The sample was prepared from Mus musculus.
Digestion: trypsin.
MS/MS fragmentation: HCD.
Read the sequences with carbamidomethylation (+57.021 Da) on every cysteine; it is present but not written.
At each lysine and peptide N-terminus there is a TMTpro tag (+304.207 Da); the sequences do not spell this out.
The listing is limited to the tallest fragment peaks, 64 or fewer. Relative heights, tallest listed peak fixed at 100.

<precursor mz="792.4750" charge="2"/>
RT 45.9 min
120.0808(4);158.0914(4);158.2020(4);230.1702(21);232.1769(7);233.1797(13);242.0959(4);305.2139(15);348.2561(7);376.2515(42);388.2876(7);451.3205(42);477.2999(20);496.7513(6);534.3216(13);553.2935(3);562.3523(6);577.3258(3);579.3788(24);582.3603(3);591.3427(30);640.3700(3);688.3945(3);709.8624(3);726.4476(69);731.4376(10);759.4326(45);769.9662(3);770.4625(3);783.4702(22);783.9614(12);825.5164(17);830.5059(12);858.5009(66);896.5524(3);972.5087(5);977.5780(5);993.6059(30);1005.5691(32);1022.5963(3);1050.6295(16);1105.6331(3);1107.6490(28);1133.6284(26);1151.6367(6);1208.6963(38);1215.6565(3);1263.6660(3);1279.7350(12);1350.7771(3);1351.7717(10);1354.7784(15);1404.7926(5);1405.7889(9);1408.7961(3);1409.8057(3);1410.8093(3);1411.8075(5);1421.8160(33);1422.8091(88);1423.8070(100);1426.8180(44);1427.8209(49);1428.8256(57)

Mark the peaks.
120.08 Imm-F, 305.21 cleaved tag, 348.26 a1, 376.25 b1, 451.32 y1, 477.30 b2, 534.32 b3, 562.35 y2-NH3, 579.38 y2, 591.34 b4, 688.39 b5, 726.45 y3, 731.44 a6, 759.43 b6, 783.47 precursor-H2O(2+), 783.96 precursor-NH3(2+), 825.52 y4, 830.51 a7, 858.50 b7, 896.55 y5, 977.58 a8, 993.61 y6, 1005.57 b8, 1050.63 y7, 1105.63 a9, 1107.65 y8, 1133.63 b9, 1208.70 y9

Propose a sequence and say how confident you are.
ATGGPAVFQK - high